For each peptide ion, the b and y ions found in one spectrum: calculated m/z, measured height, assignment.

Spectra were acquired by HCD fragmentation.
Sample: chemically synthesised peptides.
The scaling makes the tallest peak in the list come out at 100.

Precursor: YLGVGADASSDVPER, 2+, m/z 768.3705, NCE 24
175.119/3 <y1>, 277.155/27 <b2>, 304.162/1 <y2>, 334.176/34 <b3>, 401.214/40 <y3>, 433.245/14 <b4>,
490.266/5 <b5>, 500.283/14 <y4>, 552.252/4 <y11^2+>, 561.303/5 <b6>, 601.786/6 <y12^2+>, 615.310/4 <y5>,
630.297/26 <y13^2+>, 676.330/4 <b7>, 686.839/8 <y14^2+>, 702.342/12 <y6>, 747.367/5 <b8>, 789.374/19 <y7>,
834.399/2 <b9>, 860.411/18 <y8>, 975.438/33 <y9>, 1036.458/6 <b11>, 1046.475/19 <y10>, 1103.496/100 <y11>,
1135.527/9 <b12>, 1202.565/7 <y12>, 1259.586/39 <y13>

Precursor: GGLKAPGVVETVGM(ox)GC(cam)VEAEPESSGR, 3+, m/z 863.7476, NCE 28
175.119/3 <y1>, 228.134/2 <b3>, 232.140/4 <y2>, 316.654/11 <y6^2+>, 319.172/5 <y3>, 340.708/1 <b8^2+>,
356.229/4 <b4>, 390.242/5 <b9^2+>, 406.204/12 <y4>, 427.266/19 <b5>, 454.764/9 <b10^2+>, 505.287/9 <b11^2+>,
524.319/2 <b6>, 535.247/2 <y5>, 554.822/1 <b12^2+>, 581.341/2 <b7>, 583.332/8 <b13^2+>, 632.300/100 <y6>,
656.850/4 <b14^2+>, 680.409/27 <b8>, 685.361/2 <b15^2+>, 712.793/3 <y13^2+>, 741.303/12 <y14^2+>, 761.342/28 <y7>,
765.376/8 <b16^2+>, 779.477/21 <b9>, 790.838/4 <y15^2+>, 814.910/5 <b17^2+>, 832.380/42 <y8>, 841.361/4 <y16^2+>,
879.432/4 <b18^2+>, 908.520/15 <b10>, 914.950/4 <b19^2+>, 961.422/53 <y9>, 979.471/5 <b20^2+>, 1009.568/11 <b11>,
1060.491/25 <y10>, 1081.988/4 <y21^2+>, 1108.636/16 <b12>, 1165.658/5 <b13>, 1220.521/9 <y11>, 1277.543/25 <y12>,
1312.693/3 <b14>, 1424.578/5 <y13>, 1481.599/22 <y14>, 1580.668/2 <y15>, 1681.716/1 <y16>

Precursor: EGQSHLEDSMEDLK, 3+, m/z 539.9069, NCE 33
147.113/48 <y1>, 187.071/2 <b2>, 260.197/100 <y2>, 315.130/1 <b3>, 318.157/6 <y5^2+>, 361.673/3 <y6^2+>,
375.224/30 <y3>, 419.187/1 <y7^2+>, 483.708/2 <y8^2+>, 504.266/80 <y4>, 608.779/13 <y10^2+>, 635.307/60 <y5>,
652.295/26 <y11^2+>, 652.305/26 <b6>, 716.325/1 <y12^2+>, 722.339/41 <y6>, 744.835/13 <y13^2+>, 781.348/1 <b7>,
837.366/39 <y7>, 896.374/1 <b8>, 966.408/20 <y8>, 983.406/2 <b9>, 1079.493/13 <y9>, 1114.447/1 <b10>,
1216.551/1 <y10>

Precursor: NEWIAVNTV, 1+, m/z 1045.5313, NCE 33
219.134/2 <y2>, 244.093/48 <b2>, 333.177/3 <y3>, 430.172/100 <b3>, 543.256/25 <b4>, 614.293/19 <b5>,
713.362/4 <b6>

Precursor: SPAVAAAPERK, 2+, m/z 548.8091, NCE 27
147.113/17 <y1>, 185.092/16 <b2>, 256.129/55 <b3>, 355.198/38 <b4>, 421.248/8 <y8^2+>, 426.235/26 <b5>,
456.767/20 <y9^2+>, 497.272/15 <b6>, 505.293/9 <y10^2+>, 529.309/36 <y4>, 568.309/22 <b7>, 600.346/39 <y5>,
671.383/51 <y6>, 742.421/100 <y7>, 841.489/25 <y8>, 912.526/15 <y9>

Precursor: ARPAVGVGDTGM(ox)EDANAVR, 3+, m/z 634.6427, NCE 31
175.119/35 <y1>, 228.146/19 <b2>, 248.156/3 <b5^2+>, 274.187/16 <y2>, 326.200/4 <b7^2+>, 345.224/19 <y3>,
396.235/11 <b4>, 412.225/4 <b9^2+>, 459.267/26 <y4>, 461.208/19 <y8^2+>, 462.749/8 <b10^2+>, 489.719/5 <y9^2+>,
491.259/10 <b11^2+>, 495.304/27 <b5>, 530.305/46 <y5>, 540.243/11 <y10^2+>, 552.325/52 <b6>, 564.777/6 <b12^2+>,
626.267/7 <y12^2+>, 645.331/78 <y6>, 651.394/50 <b7>, 675.801/5 <y13^2+>, 708.415/22 <b8>, 774.374/100 <y7>,
823.442/55 <b9>, 864.404/5 <b18^2+>, 921.409/20 <y8>, 924.490/16 <b10>, 978.431/26 <y9>, 981.511/28 <b11>,
1251.527/7 <y12>

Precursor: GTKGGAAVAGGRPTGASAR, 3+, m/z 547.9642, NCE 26
159.076/2 <b2>, 175.119/1 <y1>, 287.171/4 <b3>, 330.177/1 <y7^2+>, 344.193/4 <b4>, 401.214/1 <b5>,
465.249/3 <y10^2+>, 472.251/3 <b6>, 492.273/4 <b12^2+>, 500.768/8 <y11^2+>, 543.289/5 <b7>, 550.302/9 <y12^2+>,
585.821/14 <y13^2+>, 621.339/6 <y14^2+>, 649.850/20 <y15^2+>, 659.347/3 <y7>, 678.361/100 <y16^2+>, 742.408/8 <y17^2+>

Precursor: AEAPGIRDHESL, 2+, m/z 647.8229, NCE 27
132.102/3 <y1>, 201.087/39 <b2>, 219.134/5 <y2>, 272.124/17 <b3>, 348.177/2 <y3>, 369.177/2 <b4>,
474.238/7 <b9^2+>, 485.235/4 <y4>, 512.265/100 <y9^2+>, 538.760/53 <b10^2+>, 547.783/79 <y10^2+>, 582.276/39 <b11^2+>,
612.304/7 <y11^2+>, 695.383/2 <b7>, 756.363/8 <y6>, 810.410/4 <b8>, 926.469/10 <y8>, 947.469/14 <b9>,
1023.522/55 <y9>, 1076.512/6 <b10>, 1094.559/13 <y10>

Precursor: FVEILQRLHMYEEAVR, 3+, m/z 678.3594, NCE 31
175.119/13 <y1>, 247.144/19 <b2>, 376.187/11 <b3>, 568.832/5 <b9^2+>, 716.362/15 <y11^2+>, 766.373/13 <y6>,
772.904/33 <y12^2+>, 780.406/3 <b12^2+>, 829.446/36 <y13^2+>, 880.445/4 <b14^2+>, 893.967/100 <y14^2+>, 897.413/14 <y7>,
943.501/18 <y15^2+>

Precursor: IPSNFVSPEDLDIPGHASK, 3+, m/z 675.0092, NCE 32
147.113/3 <y1>, 211.144/3 <b2>, 234.145/3 <y2>, 298.176/1 <b3>, 298.661/16 <y6^2+>, 305.182/5 <y3>,
355.203/4 <y7^2+>, 412.219/2 <b4>, 412.717/1 <y8^2+>, 442.241/5 <y4>, 469.259/1 <y9^2+>, 499.262/7 <y5>,
526.772/1 <y10^2+>, 559.287/7 <b5>, 591.293/2 <y11^2+>, 596.315/100 <y6>, 639.820/6 <y12^2+>, 658.356/12 <b6>,
683.336/4 <y13^2+>, 709.399/14 <y7>, 732.870/1 <y14^2+>, 745.388/17 <b7>, 806.404/2 <y15^2+>, 824.426/19 <y8>,
842.441/1 <b8>, 906.942/1 <y17^2+>, 937.510/5 <y9>, 955.468/1 <y18^2+>, 971.483/4 <b9>, 1052.537/5 <y10>,
1086.510/16 <b10>, 1181.580/2 <y11>, 1199.594/1 <b11>, 1278.632/4 <y12>, 1314.621/11 <b12>, 1365.664/2 <y13>,
1427.705/1 <b13>

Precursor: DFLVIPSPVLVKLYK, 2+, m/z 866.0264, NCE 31
147.113/4 <y1>, 263.103/33 <b2>, 310.176/3 <y2>, 376.187/92 <b3>, 475.255/60 <b4>, 480.318/4 <y8^2+>,
551.355/8 <y4>, 572.360/12 <y10^2+>, 588.339/6 <b5>, 628.902/7 <y11^2+>, 650.424/4 <y5>, 763.508/1 <y6>,
959.629/6 <y8>, 1046.661/4 <y9>, 1143.714/100 <y10>, 1256.798/22 <y11>, 1355.866/7 <y12>

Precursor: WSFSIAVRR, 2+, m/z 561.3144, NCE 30
175.119/100 <y1>, 274.119/45 <b2>, 307.708/5 <y5^2+>, 351.224/16 <y6^2+>, 424.759/58 <y7^2+>, 430.288/7 <y3>,
468.275/48 <y8^2+>, 501.326/40 <y4>, 508.219/7 <b4>, 614.410/17 <y5>, 701.442/28 <y6>, 848.510/25 <y7>,
935.542/22 <y8>, 947.510/51 <b8>